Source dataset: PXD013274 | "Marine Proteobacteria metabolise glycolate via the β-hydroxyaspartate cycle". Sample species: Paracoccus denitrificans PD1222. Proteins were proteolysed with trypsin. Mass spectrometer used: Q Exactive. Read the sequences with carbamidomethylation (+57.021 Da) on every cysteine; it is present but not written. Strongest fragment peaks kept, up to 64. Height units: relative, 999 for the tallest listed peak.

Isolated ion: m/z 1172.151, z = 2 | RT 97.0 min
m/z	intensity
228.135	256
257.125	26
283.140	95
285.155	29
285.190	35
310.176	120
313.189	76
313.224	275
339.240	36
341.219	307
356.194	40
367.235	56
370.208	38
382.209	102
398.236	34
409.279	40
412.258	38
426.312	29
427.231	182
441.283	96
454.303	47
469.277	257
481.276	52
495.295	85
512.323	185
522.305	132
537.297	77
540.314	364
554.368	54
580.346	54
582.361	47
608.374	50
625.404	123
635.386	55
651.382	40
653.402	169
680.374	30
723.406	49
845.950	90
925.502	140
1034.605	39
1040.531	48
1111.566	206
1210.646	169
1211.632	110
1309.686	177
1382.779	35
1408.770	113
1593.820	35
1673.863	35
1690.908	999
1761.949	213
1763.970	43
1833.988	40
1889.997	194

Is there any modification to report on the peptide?
No reportable modification.

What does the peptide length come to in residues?
It contains 24 residues.

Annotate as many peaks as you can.
y2 +YK = 310.176, y4 +NI = 537.297, y6 +SV = 723.406, y8 +TT = 925.502, y9 +D = 1040.531, y10 +A = 1111.566, y11 +V = 1210.646, y12 +V = 1309.686, y13 +V = 1408.770, y16 +PGQ = 1690.908, y16++ = 845.950, y17 +A = 1761.949, y19 +GA = 1889.997, b3 +IGG = 228.135, b4 +L = 341.219, b5 +I = 454.303, b7 +GA = 582.361, b8 +A = 653.402, b12 = 1034.605, y16-NH3 = 1673.863, b8-H2O = 635.386, a4 = 313.224, a5 = 426.312, a7 = 554.368, a8 = 625.404, internal PGQ = 283.140, internal GQV = 285.155, internal IGAA = 313.189, internal PGQV = 382.209, internal PGQVV = 481.276, internal PGQVVV = 580.346

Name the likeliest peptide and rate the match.
IGGLIGAAPGQVVVADTTSVNIYK, 0.99

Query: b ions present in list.
b3, b4, b5, b7, b8 and b12.

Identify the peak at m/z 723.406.
mz=723.406; ion=y6; description=the last 6 residues (SVNIYK), charge 1+